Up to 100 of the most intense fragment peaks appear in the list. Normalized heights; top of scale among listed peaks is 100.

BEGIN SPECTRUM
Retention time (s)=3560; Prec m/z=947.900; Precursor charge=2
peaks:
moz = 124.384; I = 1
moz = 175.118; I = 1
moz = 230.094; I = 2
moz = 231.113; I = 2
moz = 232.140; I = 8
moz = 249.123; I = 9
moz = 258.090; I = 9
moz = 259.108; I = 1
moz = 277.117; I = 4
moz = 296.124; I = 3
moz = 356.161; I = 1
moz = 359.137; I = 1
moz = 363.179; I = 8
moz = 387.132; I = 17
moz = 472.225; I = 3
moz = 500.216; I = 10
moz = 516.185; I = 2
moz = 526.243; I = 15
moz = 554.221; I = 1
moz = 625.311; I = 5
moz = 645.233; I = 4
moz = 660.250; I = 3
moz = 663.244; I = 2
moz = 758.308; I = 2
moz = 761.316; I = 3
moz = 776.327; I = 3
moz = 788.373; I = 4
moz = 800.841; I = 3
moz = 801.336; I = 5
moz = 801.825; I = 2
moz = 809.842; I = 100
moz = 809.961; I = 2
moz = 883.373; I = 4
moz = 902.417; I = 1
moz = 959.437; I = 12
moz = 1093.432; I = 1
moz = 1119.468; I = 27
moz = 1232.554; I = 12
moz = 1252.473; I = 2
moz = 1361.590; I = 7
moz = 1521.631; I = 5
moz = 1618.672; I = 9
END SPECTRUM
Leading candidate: EFPC(+57.02)EIC(+57.02)GNYVYMGR
Confidence in the match: firm
Close rivals: none
Modified residues: carbamidomethylation on C4 and carbamidomethylation on C7
Formula: C82H119N21O25S3
Monoisotopic mass: 1893.7848 Da
Share of listed intensity explained: 94%
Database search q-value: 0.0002
Neutral mass: 1893.785 Da
Identified fragments:
  175.118 y1
  232.140 y2
  363.179 y3
  526.243 y4
  625.311 y5
  788.373 y6
  902.417 y7
  959.437 y8
  1119.468 y9
  1232.554 y10
  1361.590 y11
  1521.631 y12
  761.316 y12 2+
  1618.672 y13
  809.842 y13 2+
  883.373 y14 2+
  277.117 b2
  663.244 b5
  776.327 b6
  800.841 y13-H2O 2+
  801.336 y13-NH3 2+
  259.108 b2-H2O
  356.161 b3-H2O
  516.185 b4-H2O
  645.233 b5-H2O
  1252.473 b10-H2O
  249.123 a2
  230.094 internal PC(+57.02)-CO
  258.090 internal PC(+57.02)
  387.132 internal PC(+57.02)E
  500.216 internal PC(+57.02)EI
  660.250 internal PC(+57.02)EIC(+57.02)

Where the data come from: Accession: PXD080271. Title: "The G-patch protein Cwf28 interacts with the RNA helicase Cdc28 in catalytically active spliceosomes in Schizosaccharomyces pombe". This sample is of Schizosaccharomyces pombe origin. Tandem affinity purification of Cwf28-TAP complexes; DTT reduction, iodoacetamide alkylation, overnight trypsin digestion, C18 microtip cleanup; nanoLC C18 60-min gradient on Orbitrap Elite, DDA Top15 HCD; technical duplicates; MaxQuant iBAQ. The sample: strain: h- cwf28-TAP::KanMX4; genotype: Cwf28 C-terminally TAP-tagged; material: tandem affinity purification eluate from cells; treatment: bait: Cwf28-TAP; medium: YE + 5S, 32 °C; extract: tandem affinity purification, tryptic digest. Protease: trypsin. Mass spectrometer: LTQ Orbitrap Elite. Fragmentation method: HCD.